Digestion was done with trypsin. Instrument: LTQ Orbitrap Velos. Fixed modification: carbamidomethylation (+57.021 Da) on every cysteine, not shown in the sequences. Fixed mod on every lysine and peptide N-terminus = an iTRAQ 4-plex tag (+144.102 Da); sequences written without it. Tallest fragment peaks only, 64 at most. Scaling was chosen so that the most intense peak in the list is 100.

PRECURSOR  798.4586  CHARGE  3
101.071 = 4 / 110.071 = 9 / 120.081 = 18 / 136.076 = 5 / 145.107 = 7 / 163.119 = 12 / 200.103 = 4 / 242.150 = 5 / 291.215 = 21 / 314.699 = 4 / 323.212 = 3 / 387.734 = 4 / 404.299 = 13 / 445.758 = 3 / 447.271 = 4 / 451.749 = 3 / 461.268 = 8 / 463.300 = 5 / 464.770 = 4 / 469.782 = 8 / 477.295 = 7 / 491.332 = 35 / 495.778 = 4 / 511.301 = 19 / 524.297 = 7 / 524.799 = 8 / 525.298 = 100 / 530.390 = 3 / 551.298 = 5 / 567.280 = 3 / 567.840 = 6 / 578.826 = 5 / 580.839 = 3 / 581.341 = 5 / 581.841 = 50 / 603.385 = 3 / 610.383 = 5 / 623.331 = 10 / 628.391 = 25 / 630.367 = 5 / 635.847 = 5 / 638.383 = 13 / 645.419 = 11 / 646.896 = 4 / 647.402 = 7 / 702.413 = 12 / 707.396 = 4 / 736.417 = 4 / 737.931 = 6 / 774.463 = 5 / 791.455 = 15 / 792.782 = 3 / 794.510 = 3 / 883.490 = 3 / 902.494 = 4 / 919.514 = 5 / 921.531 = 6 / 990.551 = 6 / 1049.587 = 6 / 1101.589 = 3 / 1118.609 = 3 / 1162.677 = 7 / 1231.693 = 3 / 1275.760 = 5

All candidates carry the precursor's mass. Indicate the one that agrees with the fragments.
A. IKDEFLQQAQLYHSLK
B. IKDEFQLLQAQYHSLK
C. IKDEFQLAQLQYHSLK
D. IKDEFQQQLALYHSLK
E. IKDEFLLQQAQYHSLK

B fits best. Count the b and y ions that match: 17 for A, 27 for B, 22 for C, 16 for D and 22 for E.

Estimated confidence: 0.99
Annotation: {"imm Q": 101.071, "imm H": 110.071, "imm F": 120.081, "imm Y": 136.076, "intact tag": 145.107, "internal QA": 200.103, "internal QL": 242.150, "y1": 291.215, "y4²⁺": 314.699, "b3²⁺": 323.212, "b4²⁺": 387.734, "y2": 404.299, "y6-NH3²⁺": 451.749, "b5²⁺": 461.268, "y3": 491.332, "y7²⁺": 495.778, "b6²⁺": 525.298, "b2": 530.390, "y8-NH3²⁺": 551.298, "b7²⁺": 581.841, "y4-H2O": 610.383, "y4": 628.391, "b8²⁺": 638.383, "b3": 645.419, "b9²⁺": 702.413, "b10²⁺": 737.931, "b4": 774.463, "y5": 791.455, "precursor-NH3³⁺": 792.782, "b12²⁺": 883.490, "y6-NH3": 902.494, "y6": 919.514, "b5": 921.531, "y7": 990.551, "b6": 1049.587, "y8-NH3": 1101.589, "y8": 1118.609, "b7": 1162.677, "y9": 1231.693, "b8": 1275.760}